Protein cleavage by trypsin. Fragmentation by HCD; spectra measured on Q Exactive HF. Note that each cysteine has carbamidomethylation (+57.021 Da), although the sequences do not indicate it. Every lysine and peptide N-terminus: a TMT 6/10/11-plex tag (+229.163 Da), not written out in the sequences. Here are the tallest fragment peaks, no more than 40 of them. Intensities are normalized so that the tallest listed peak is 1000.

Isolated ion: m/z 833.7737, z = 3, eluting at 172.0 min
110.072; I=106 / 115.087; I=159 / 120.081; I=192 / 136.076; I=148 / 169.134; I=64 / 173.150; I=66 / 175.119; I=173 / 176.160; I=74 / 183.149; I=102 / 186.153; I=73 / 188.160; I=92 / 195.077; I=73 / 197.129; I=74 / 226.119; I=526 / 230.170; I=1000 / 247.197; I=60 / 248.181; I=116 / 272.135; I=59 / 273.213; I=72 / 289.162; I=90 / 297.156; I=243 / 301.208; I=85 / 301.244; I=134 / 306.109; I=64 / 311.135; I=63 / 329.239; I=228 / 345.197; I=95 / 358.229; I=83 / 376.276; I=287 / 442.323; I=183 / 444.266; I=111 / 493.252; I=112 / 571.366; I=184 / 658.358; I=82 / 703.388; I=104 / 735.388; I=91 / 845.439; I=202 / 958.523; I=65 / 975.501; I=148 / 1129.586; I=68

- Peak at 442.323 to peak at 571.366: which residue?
  It works out to 129.043, which fits glutamate (E) (residue mass 129.043).

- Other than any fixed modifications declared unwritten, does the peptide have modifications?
  Nope.

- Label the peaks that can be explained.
  y(1) +R (175.12), y(2) +N (289.16), y(4) +GF (493.25), y(6) +PI (703.39), y(9) +GQS (975.50), b(1) +V (329.24), b(2) +L (442.32), b(3) +E (571.37), b(5) +CN (845.44), b(6) +I (958.52), b(8) +GN (1129.59), y(2)-NH3 (272.14), a(1) (301.24), int(PQA) (297.16), immonium F (120.08), tag ion (230.17)

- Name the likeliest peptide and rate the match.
  VLECNIGNPQAVGQSPIGFNR (confidence 99%)